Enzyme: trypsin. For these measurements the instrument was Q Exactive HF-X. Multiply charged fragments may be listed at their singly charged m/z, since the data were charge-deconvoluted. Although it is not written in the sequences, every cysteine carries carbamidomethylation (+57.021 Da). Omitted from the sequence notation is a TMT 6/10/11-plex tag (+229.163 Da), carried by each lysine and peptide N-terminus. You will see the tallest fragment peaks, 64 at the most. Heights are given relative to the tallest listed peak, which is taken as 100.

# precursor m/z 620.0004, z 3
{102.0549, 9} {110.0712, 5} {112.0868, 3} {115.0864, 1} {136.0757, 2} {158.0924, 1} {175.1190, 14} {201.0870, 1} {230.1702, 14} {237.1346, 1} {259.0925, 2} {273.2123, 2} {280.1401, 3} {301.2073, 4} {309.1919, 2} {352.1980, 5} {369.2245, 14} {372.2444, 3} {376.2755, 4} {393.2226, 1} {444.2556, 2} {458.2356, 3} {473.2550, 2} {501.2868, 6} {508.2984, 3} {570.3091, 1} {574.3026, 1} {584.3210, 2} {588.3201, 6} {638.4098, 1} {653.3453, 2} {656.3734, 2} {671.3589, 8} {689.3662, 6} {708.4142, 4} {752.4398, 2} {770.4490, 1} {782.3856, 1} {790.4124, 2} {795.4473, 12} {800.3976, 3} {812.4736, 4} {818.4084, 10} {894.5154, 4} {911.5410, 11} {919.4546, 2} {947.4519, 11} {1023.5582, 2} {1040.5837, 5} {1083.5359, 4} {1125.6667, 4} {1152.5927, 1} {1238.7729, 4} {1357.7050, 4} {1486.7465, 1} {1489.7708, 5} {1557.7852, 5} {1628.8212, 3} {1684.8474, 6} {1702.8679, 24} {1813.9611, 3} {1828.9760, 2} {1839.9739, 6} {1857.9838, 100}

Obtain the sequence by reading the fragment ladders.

Converting the precursor at m/z 620.0004 (3+) to neutral mass gives 1856.979 Da.

y series, read from the C-terminus, starting from water plus a proton (19.018):
y1 175.1190: +156.1012 = R
y3 369.2245: +194.1055 = maybe P + P
y5 638.4098: +269.1853 = maybe L/I + R; order not shown
y7 812.4736: +174.0638 = maybe S + S
y8 911.5410: +99.0674 = V
y9 1040.5837: +129.0427 = E
y 1357.7050: +317.1213 = maybe M + W; order not shown
y 1486.7465: +129.0415 = E
y 1557.7852: +71.0387 = A
Remainder from the last y ion to MH+: 300.20 = A with the terminal +229.16

The b ions, taken from the N-terminus, build up from a proton (1.007):
b1 301.2073: +300.2000 = A with the terminal +229.16
b2 372.2444: +71.0371 = A
b3 501.2868: +129.0424 = E
b4 588.3201: +87.0333 = S
b5 689.3662: +101.0461 = T
b6 818.4084: +129.0422 = E
b7 947.4519: +129.0435 = E
b 1489.7708: +542.3189 = a stretch that the mass alone does not identify
Step from the last b ion to MH+ less water: 350.21 = a stretch that the mass alone does not identify

The steps fix AAESTEEV{174.0638}{269.1853}{194.1055}R, where a mass stands for residues that they leave open.

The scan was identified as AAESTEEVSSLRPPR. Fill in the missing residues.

SS accounts for the 174.0638 gap (calc. 174.064).
LR accounts for the 269.1853 gap (calc. 269.185).
PP accounts for the 194.1055 gap (calc. 194.106).
Calculated mass 1856.979 Da; observed 1856.979 Da.

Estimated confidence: 99%
Peaks accounted for: y1 = 175.1190 | y3 = 369.2245 | y5 = 638.4098 | y7 = 812.4736 | y8 = 911.5410 | y9 = 1040.5837 | y12 = 1357.7050 | y13 = 1486.7465 | y14 = 1557.7852 | b1 = 301.2073 | b2 = 372.2444 | b3 = 501.2868 | b4 = 588.3201 | b5 = 689.3662 | b6 = 818.4084 | b7 = 947.4519 | b12 = 1489.7708 | y1-17 = 158.0924 | y3-17 = 352.1980 | y4-17 = 508.2984 | y6-17 = 708.4142 | y7-17 = 795.4473 | y8-17 = 894.5154 | y9-17 = 1023.5582 | y10-17 = 1152.5927 | b4-18 = 570.3091 | b5-18 = 671.3589 | b6-18 = 800.3976 | a1 = 273.2123 | a6 = 790.4124 | a7 = 919.4546 | precursor = 1857.9838 | internal AE = 201.0870 | internal EE = 259.0925 | internal SSLR = 444.2556 | immonium E = 102.0549 | immonium R-17 = 112.0868 | tag ion = 230.1702